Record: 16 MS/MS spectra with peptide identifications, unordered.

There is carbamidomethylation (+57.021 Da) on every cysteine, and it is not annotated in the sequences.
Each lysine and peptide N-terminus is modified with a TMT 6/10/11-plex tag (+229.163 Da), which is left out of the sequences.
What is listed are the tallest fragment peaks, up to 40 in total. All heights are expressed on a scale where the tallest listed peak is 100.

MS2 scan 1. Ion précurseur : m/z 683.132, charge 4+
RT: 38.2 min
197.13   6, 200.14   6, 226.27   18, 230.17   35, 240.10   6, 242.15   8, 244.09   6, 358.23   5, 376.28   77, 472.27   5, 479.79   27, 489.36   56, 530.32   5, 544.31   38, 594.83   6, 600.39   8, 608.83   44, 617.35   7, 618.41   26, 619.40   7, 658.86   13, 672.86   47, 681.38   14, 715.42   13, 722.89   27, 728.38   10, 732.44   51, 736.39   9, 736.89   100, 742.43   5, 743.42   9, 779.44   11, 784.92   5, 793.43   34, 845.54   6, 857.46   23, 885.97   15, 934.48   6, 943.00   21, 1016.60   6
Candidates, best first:
1) QNEKEEQQLQGNINELK - 99%
Modifications: only the fixed ones
Neutral mass: 2728.499 Da
Residues the ladder does not order: E3-K4
Matched peaks:
y1 376.28
y2 489.36
y3 618.41
y4 732.44
y5 845.54
y7 1016.60
b1 358.23
b2 472.27
b4++ 479.79
b5++ 544.31
b6++ 608.83
b7++ 672.86
b8++ 736.89
b9++ 793.43
b10++ 857.46
b11++ 885.97
b12++ 943.00
y3-H2O 600.39
y4-NH3 715.42
b8-NH3++ 728.38
b9-NH3++ 784.92
b12-NH3++ 934.48
int. QL 242.15
int. NE 244.09
intact tag 230.17

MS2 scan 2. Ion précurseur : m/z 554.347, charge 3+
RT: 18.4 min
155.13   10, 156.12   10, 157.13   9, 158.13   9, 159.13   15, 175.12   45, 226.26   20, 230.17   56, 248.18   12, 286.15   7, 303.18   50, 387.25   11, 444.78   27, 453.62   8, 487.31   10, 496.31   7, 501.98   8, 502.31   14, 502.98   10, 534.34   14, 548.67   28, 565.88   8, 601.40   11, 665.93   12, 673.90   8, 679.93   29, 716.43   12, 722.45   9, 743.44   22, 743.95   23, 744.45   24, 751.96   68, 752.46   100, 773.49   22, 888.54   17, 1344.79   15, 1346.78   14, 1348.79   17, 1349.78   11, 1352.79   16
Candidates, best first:
1) KADKVEQR - 95%
Modifications: only the fixed ones
Neutral mass: 1660.019 Da
Residues the ladder does not order: K1-D3, V5-E6
Matched peaks:
y1 175.12
y2 303.18
y5 888.54
y5++ 444.78
b3 773.49
b3++ 387.25
b4++ 565.88
b6++ 679.93
b7++ 743.95
y2-NH3 286.15
precursor-NH3+++ 548.67
intact tag 230.17
b7++ 13C 744.45

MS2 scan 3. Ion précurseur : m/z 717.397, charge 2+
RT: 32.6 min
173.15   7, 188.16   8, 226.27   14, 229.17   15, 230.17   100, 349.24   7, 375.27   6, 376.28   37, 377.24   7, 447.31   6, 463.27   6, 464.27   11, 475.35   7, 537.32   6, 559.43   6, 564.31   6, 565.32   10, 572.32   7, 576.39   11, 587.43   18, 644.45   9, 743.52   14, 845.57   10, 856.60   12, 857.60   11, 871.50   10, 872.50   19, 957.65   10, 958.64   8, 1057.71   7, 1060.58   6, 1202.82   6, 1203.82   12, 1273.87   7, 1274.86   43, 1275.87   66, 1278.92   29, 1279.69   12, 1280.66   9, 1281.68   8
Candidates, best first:
1) NLDEEVEK - 90%
Modifications: only the fixed ones
Neutral mass: 1432.779 Da
Residues the ladder does not order: N1-D3, E4-E7
Matched peaks:
y1 376.28
b3 572.32
intact tag 230.17

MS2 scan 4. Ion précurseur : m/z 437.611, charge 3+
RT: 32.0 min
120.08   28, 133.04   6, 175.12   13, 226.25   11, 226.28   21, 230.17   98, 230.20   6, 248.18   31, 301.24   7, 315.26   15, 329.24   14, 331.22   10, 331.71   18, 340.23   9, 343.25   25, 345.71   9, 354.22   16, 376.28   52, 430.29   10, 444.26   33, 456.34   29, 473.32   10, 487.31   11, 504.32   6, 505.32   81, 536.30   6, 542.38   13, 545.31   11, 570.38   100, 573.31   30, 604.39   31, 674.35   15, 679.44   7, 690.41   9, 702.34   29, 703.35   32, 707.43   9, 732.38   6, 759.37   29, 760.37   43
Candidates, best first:
1) ILNHVEK - 99%
Modifications: only the fixed ones
Neutral mass: 1309.811 Da
Residues the ladder does not order: none
Matched peaks:
y1 376.28
y2 505.32
y3 604.39
b1 343.25
b2 456.34
b3 570.38
b4 707.43
b4++ 354.22
y2-H2O 487.31
b4-NH3 690.41
b4-NH3++ 345.71
a1 315.26
a3 542.38
a4 679.44
intact tag 230.17

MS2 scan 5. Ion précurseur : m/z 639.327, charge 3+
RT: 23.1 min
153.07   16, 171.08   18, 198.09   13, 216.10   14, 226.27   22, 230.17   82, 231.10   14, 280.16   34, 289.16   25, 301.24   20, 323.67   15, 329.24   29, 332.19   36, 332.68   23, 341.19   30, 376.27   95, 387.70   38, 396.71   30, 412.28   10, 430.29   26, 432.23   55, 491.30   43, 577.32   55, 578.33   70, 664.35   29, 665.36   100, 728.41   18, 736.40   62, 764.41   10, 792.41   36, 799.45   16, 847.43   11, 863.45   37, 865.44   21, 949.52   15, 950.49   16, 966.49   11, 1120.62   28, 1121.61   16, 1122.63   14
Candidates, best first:
1) VTM[+15.9949]SQASTEASSDK - 99%
Modifications: oxidation on M3
Neutral mass: 1914.959 Da
Residues the ladder does not order: none
Matched peaks:
y1 376.27
y2 491.30
y3 578.33
y4 665.36
y5 736.40
y6 865.44
y7 966.49
b1 329.24
b2 430.29
b3 577.32
b4 664.35
b5 792.41
b6 863.45
y6-H2O 847.43
b2-H2O 412.28
b5-CH4SO 728.41
b6-CH4SO 799.45
a1 301.24
a5 764.41
int. SQ-H2O 198.09
int. SQ 216.10
int. TE 231.10
intact tag 230.17

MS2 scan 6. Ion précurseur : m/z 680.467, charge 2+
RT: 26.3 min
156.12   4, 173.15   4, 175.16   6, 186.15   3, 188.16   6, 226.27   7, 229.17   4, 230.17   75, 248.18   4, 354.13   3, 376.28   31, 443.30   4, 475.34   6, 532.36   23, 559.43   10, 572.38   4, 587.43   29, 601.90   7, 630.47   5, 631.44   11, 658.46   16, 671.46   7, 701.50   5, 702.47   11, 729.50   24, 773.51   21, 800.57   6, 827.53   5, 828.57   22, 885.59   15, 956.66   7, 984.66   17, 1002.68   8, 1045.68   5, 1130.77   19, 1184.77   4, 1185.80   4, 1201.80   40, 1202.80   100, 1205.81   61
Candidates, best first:
1) KAAVGVK - 99%
Modifications: only the fixed ones
Neutral mass: 1358.919 Da
Residues the ladder does not order: none
Matched peaks:
y1 376.28
y2 475.34
y3 532.36
y4 631.44
y5 702.47
y6 773.51
b1 587.43
b2 658.46
b3 729.50
b4 828.57
b5 885.59
b5++ 443.30
b6 984.66
a1 559.43
a2 630.47
a3 701.50
a6 956.66
precursor-H2O++ 671.46
intact tag 230.17

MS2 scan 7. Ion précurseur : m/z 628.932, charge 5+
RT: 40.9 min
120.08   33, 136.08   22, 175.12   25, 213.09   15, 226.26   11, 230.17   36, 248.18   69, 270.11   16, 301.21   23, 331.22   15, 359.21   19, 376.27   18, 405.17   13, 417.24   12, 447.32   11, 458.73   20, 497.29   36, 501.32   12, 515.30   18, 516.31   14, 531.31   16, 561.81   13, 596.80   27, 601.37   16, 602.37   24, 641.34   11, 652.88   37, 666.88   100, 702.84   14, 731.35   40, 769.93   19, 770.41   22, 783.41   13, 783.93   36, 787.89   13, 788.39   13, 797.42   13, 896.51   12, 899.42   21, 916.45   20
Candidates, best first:
1) EPNAEVPRPIPHIGPDYIPTEEERR - 90%
Modifications: only the fixed ones
Neutral mass: 3139.624 Da
Residues the ladder does not order: P2-A4, E5-R8, P9-I10, P11-H12, P15-D16, Y17-I18, P19-E23
Matched peaks:
y1 175.12
y2 331.22
y7 916.45
y7++ 458.73
y9++ 596.80
y11++ 702.84
y12++ 731.35
y13++ 787.89
b1 359.21
b4 641.34
b8++ 561.81
b10++ 666.88
b12++ 783.93
y7-NH3 899.42
int. PD 213.09
int. GPD 270.11
Y immonium 136.08
intact tag 230.17
y13++ 13C 788.39

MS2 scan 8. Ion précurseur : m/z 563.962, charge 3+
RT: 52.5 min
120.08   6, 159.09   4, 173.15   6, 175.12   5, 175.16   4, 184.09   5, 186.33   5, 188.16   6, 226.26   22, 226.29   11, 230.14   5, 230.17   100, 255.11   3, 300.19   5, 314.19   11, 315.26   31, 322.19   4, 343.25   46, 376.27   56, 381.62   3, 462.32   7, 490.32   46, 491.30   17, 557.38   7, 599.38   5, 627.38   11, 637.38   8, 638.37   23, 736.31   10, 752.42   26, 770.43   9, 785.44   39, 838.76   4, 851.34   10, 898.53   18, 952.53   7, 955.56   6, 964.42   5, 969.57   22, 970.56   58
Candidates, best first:
1) LFHVLDCTWNR - 99%
Modifications: only the fixed ones
Neutral mass: 1688.864 Da
Residues the ladder does not order: C7-N10
Matched peaks:
y1 175.12
y5 736.31
y6 851.34
y7 964.42
b1 343.25
b2 490.32
b3 627.38
b3++ 314.19
a1 315.26
a2 462.32
a3 599.38
F immonium 120.08
W immonium 159.09
intact tag 230.17

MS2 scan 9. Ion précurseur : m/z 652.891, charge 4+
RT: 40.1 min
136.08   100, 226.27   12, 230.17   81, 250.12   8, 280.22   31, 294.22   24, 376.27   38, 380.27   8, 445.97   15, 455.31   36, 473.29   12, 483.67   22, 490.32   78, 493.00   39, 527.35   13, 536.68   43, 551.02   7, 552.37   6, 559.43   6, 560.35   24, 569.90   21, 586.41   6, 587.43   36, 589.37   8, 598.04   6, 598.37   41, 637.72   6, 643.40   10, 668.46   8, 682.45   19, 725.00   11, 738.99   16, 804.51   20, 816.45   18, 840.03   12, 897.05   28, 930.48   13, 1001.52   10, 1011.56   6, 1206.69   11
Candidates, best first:
1) KPPKPQLMANYYNK - 99%
Modifications: only the fixed ones
Neutral mass: 2607.535 Da
Residues the ladder does not order: P2-K4, P5-Q6
Matched peaks:
y1 376.27
y2 490.32
y4 816.45
y5 930.48
y6 1001.52
y13++ 1011.56
b1 587.43
b1++ 294.22
b4++ 569.90
b4+++ 380.27
b6++ 682.45
b6+++ 455.31
b7++ 738.99
b7+++ 493.00
b8++ 804.51
b8+++ 536.68
b9++ 840.03
b9+++ 560.35
b10++ 897.05
b10+++ 598.37
y2-NH3 473.29
a1 559.43
int. PPK 552.37
Y immonium 136.08
intact tag 230.17

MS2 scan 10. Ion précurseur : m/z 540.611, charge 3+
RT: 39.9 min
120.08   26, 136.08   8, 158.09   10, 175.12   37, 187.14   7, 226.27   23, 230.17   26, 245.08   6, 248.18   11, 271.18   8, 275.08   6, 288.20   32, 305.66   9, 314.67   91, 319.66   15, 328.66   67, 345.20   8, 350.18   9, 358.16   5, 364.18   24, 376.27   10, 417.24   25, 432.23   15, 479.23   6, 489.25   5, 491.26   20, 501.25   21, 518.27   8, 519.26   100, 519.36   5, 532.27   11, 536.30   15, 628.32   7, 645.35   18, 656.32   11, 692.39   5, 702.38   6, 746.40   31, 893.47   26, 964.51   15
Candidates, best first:
1) DSSHAFTLDELR - 99%
Modifications: only the fixed ones
Neutral mass: 1618.811 Da
Residues the ladder does not order: none
Matched peaks:
y1 175.12
y2 288.20
y3 417.24
y4 532.27
y5 645.35
y6 746.40
y7 893.47
y8 964.51
b1 345.20
b2 432.23
b3 519.26
b4 656.32
b4++ 328.66
b5++ 364.18
y1-NH3 158.09
y2-NH3 271.18
y5-NH3++ 314.67
b3-H2O 501.25
b4-H2O++ 319.66
b7-H2O++ 479.23
a3 491.26
a4 628.32
int. DE 245.08
int. LDE 358.16
F immonium 120.08
intact tag 230.17

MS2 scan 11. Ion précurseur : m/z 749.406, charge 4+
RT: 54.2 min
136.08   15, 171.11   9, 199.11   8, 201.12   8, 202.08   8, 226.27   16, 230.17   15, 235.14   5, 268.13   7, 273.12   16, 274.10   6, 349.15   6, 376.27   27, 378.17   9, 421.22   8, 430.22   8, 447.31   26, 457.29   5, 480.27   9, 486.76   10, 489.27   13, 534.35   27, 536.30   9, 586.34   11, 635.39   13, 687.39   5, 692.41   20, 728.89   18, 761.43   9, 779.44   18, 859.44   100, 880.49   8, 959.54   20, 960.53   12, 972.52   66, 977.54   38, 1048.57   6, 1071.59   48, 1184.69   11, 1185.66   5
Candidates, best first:
1) VQETGDIVISNAYVDLAPTSGTSAK - 99%
Modifications: only the fixed ones
Neutral mass: 2993.595 Da
Residues the ladder does not order: V1-Q2, G5-D6, I9-L16
Matched peaks:
y1 376.27
y2 447.31
y3 534.35
y4 635.39
y5 692.41
y6 779.44
y7 880.49
y8 977.54
y8++ 489.27
y9 1048.57
b2 457.29
b3 586.34
b4 687.39
b6 859.44
b7 972.52
b8 1071.59
y6-H2O 761.43
y8-H2O 959.54
y8-NH3 960.53
y8-H2O++ 480.27
int. PT-CO 171.11
int. PT 199.11
int. IS 201.12
int. SN 202.08
int. SNA 273.12
int. TGD 274.10
int. NAY 349.15
Y immonium 136.08
intact tag 230.17

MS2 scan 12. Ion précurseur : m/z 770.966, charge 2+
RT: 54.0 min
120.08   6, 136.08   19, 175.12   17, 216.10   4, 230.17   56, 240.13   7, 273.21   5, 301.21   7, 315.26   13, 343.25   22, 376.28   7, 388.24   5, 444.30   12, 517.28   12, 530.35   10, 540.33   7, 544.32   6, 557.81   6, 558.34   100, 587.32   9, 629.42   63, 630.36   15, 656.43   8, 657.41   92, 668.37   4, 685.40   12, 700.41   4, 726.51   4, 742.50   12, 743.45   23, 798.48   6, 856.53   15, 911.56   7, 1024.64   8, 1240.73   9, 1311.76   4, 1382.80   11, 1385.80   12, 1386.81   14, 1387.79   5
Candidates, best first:
1) ASELLLPAAASLR - 99%
Modifications: only the fixed ones
Neutral mass: 1539.917 Da
Residues the ladder does not order: P7-L12
Matched peaks:
y1 175.12
y7 685.40
y8 798.48
y9 911.56
y12 1240.73
b1 301.21
b2 388.24
b3 517.28
b4 630.36
b5 743.45
b6 856.53
y7-NH3 668.37
a1 273.21
int. PAA 240.13
intact tag 230.17

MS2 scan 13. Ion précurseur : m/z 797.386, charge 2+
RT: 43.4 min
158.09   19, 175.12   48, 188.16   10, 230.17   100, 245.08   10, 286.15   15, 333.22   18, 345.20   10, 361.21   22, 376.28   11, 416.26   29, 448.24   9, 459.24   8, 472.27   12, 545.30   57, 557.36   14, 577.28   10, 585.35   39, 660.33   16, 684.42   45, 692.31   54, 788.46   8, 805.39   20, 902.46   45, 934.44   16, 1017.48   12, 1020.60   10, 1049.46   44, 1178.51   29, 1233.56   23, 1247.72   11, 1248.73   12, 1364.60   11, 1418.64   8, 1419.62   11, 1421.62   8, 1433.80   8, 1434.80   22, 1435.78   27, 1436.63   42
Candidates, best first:
1) MSEDLEDELGAR - 99%
Modifications: only the fixed ones
Neutral mass: 1592.757 Da
Residues the ladder does not order: L9-A11
Matched peaks:
y1 175.12
y4 416.26
y5 545.30
y6 660.33
y8 902.46
y9 1017.48
y11 1233.56
b1 361.21
b2 448.24
b3 577.28
b4 692.31
b5 805.39
b6 934.44
b7 1049.46
b8 1178.51
y1-NH3 158.09
y3-NH3 286.15
a1 333.22
int. ED 245.08
intact tag 230.17

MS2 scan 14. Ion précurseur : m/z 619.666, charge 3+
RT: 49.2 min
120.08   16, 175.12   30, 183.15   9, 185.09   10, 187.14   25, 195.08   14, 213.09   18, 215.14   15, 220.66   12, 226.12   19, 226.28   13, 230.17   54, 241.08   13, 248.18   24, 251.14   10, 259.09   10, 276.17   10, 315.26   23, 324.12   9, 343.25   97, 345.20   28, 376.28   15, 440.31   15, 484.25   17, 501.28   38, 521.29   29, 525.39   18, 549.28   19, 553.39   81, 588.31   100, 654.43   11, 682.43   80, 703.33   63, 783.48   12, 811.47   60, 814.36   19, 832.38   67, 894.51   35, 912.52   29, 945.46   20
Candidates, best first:
1) LPIEETLEDSPQTR - 99%
Modifications: only the fixed ones
Neutral mass: 1855.976 Da
Residues the ladder does not order: P11-Q12
Matched peaks:
y1 175.12
y2 276.17
y4 501.28
y4++ 251.14
y5 588.31
y6 703.33
y7 832.38
y8 945.46
b1 343.25
b2 440.31
b3 553.39
b4 682.43
b5 811.47
b6 912.52
y4-NH3 484.25
y7-H2O 814.36
b6-H2O 894.51
a1 315.26
a3 525.39
a4 654.43
a5 783.48
int. SP 185.09
int. TL-CO 187.14
int. TL 215.14
int. PQ 226.12
int. EE-H2O 241.08
int. EE 259.09
intact tag 230.17

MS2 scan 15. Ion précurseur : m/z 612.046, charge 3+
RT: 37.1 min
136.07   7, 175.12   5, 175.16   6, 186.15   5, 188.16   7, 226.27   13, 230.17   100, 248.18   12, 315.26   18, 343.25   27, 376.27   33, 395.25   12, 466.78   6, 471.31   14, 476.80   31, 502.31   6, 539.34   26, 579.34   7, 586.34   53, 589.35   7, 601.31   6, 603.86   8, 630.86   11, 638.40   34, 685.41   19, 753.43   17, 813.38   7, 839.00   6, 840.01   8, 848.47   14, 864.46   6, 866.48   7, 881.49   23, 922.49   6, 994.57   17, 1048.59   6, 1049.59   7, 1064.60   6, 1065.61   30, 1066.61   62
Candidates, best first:
1) SKDLTAADVVK - 90%
Modifications: only the fixed ones
Neutral mass: 1833.116 Da
Residues the ladder does not order: S1-D3, A6-D8
Matched peaks:
y1 376.27
y7++ 466.78
b3++ 395.25
b5++ 502.31
b8++ 630.86
intact tag 230.17

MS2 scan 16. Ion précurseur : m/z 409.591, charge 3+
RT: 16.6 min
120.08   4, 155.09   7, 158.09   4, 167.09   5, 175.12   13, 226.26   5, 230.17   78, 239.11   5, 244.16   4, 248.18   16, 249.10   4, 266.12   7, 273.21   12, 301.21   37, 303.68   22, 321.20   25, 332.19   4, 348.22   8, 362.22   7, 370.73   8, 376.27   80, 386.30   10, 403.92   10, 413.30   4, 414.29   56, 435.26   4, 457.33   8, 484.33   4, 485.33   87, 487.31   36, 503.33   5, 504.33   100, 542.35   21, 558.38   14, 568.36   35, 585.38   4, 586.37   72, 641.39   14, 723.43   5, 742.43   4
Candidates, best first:
1) AIATHQK - 99%
Modifications: only the fixed ones
Neutral mass: 1225.751 Da
Residues the ladder does not order: none
Matched peaks:
y1 376.27
y2 504.33
y3 641.39
y3++ 321.20
y4 742.43
b1 301.21
b2 414.29
b3 485.33
b4 586.37
b5 723.43
b5++ 362.22
y2-NH3 487.31
y2-NH3++ 244.16
b4-H2O 568.36
a1 273.21
a3 457.33
a4 558.38
precursor-NH3+++ 403.92
int. TH 239.11
int. HQ 266.12
intact tag 230.17

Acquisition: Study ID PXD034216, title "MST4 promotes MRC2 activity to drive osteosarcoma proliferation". Species of origin: Homo sapiens. Sample conditions: strain: SaOS-2; material: osteosarcoma cells; tmt mix: MST4 overexpression and empty vector control, three replicates each. Proteins were subjected to digestion with trypsin. Recorded with HCD fragmentation (instrument: Orbitrap Fusion).